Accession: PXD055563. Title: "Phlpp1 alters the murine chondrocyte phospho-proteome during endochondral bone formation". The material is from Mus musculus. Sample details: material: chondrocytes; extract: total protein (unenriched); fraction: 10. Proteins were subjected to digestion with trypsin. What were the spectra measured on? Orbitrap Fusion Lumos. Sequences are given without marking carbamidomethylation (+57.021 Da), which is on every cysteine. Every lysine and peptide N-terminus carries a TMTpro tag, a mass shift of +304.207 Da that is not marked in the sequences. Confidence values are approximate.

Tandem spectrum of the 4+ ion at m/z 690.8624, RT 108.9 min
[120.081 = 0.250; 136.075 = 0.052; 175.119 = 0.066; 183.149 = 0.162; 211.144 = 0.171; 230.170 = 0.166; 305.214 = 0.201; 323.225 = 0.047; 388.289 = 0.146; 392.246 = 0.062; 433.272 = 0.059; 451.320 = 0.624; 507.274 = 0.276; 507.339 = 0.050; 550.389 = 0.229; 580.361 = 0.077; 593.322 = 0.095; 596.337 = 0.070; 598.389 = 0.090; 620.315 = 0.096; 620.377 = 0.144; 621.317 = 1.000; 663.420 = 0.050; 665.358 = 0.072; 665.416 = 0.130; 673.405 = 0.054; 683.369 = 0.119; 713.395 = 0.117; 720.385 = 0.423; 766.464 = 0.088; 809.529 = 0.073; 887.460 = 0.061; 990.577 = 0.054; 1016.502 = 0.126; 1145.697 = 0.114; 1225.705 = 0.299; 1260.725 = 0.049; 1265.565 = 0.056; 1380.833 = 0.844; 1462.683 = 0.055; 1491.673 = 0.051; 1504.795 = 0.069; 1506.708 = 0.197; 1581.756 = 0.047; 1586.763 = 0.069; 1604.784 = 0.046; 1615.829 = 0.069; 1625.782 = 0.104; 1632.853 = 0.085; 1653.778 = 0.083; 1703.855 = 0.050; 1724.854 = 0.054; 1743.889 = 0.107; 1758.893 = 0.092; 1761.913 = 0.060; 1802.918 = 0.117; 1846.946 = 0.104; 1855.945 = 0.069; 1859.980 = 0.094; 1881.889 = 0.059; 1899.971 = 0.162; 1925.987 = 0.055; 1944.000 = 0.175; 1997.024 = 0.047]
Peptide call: SDNVPPPTDLQFVELTDVK with a calcium ion in place of two protons (+37.947 Da); the site is not settled
Confidence: high
Protein match: Fibronectin (Fn1, P11276) | Organism: Mus musculus | Neutral mass: 2759.420 Da
Peak identities: {"621.32": "b3", "451.32": "y1", "720.39": "b4", "507.27": "b2", "120.08": "F immonium", "550.39": "y2", "305.21": "tag ion", "1506.71": "b11", "1944.00": "y14", "665.42": "y3", "1846.95": "y13", "1625.78": "a12", "593.32": "a3", "766.46": "y4", "1653.78": "b12", "392.25": "b1", "1881.89": "b14", "1265.57": "b9", "1925.99": "y14-H2O", "990.58": "y6-H2O"}